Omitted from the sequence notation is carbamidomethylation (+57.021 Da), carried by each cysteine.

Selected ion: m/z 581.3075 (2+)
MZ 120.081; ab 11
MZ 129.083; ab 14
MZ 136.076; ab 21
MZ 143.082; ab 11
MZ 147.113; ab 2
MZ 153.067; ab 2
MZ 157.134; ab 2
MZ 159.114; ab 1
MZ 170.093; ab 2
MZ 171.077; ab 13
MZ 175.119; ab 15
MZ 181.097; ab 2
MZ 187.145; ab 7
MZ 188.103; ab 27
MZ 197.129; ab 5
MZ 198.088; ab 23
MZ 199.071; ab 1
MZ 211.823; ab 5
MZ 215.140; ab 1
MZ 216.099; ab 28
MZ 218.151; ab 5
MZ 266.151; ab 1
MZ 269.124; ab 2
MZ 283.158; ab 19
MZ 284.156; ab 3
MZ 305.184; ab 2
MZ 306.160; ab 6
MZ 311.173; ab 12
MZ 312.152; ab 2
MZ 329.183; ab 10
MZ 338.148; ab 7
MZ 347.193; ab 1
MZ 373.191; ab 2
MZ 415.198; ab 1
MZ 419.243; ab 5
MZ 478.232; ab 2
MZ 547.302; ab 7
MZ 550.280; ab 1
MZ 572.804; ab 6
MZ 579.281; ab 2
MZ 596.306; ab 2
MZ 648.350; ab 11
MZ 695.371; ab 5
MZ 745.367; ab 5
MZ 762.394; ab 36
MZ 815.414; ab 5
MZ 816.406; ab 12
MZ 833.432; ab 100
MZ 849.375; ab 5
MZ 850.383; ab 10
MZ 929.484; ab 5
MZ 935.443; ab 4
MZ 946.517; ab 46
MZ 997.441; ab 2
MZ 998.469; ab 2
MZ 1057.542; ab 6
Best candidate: NTIANTQIMR
Confidence: near certain
Backbone bonds with an ion: 8 of 9
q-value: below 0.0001
Species: Brucella abortus
Annotated peaks:
  175.119 y1
  187.145 int. TI-28
  188.103 a2
  197.129 int. TI-18
  198.088 b2-18
  199.071 b2-17
  215.140 int. TI
  216.099 b2
  306.160 y2
  311.173 b3-18
  312.152 b3-17
  329.183 b3
  373.191 y6-17^2+
  415.198 int. ANTQ
  419.243 y3
  547.302 y4
  648.350 y5
  745.367 y6-17
  762.394 y6
  815.414 y7-18
  816.406 y7-17
  833.432 y7
  929.484 y8-17
  946.517 y8

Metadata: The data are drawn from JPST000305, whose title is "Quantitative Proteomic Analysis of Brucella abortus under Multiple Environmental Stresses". Taxonomy: Brucella abortus. Sample details: strain: 104-M; material: cells. Peptides were produced with trypsin as the protease. MS/MS acquired on Q Exactive.